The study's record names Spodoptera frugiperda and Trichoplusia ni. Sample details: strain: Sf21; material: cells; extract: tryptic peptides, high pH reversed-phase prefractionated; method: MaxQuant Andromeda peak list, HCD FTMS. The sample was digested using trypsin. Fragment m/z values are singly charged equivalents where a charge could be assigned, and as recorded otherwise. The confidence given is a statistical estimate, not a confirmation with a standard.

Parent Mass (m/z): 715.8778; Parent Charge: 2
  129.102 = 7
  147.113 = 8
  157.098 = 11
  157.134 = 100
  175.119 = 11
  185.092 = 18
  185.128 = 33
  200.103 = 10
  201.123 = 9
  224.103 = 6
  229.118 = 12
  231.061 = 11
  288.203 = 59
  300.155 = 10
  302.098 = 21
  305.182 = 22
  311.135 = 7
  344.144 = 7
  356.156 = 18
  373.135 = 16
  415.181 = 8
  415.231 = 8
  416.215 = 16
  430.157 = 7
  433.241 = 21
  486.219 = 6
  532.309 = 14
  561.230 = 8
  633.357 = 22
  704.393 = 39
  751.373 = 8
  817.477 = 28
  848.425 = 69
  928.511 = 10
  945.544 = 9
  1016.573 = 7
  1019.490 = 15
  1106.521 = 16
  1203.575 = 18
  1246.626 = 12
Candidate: AIDDAQLATVQGTK
P(correct): 0.99
Could also be: none found
Mods: none
Molecular formula: C60H103N17O23
Mass error: -0.2 ppm
Intensity explained: 62%
Bonds covered: 11 of 13
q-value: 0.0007
Observed mass: 1429.741 Da
Order not shown by the fragments: A1-I2, G12-T13
Peaks accounted for: 147.113 (y1), 305.182 (y3), 433.241 (y4), 532.309 (y5), 633.357 (y6), 704.393 (y7), 817.477 (y8), 945.544 (y9), 1016.573 (y10), 1246.626 (y12), 185.128 (b2), 300.155 (b3), 415.181 (b4), 486.219 (b5), 129.102 (y1-H2O), 415.231 (y4-H2O), 416.215 (y4-NH3), 928.511 (y9-NH3), 157.134 (a2), 200.103 (internal-AQ), 201.123 (internal-TV), 229.118 (internal-ID), 231.061 (internal-DD), 302.098 (internal-DDA), 344.144 (internal-IDD), 430.157 (internal-DDAQ)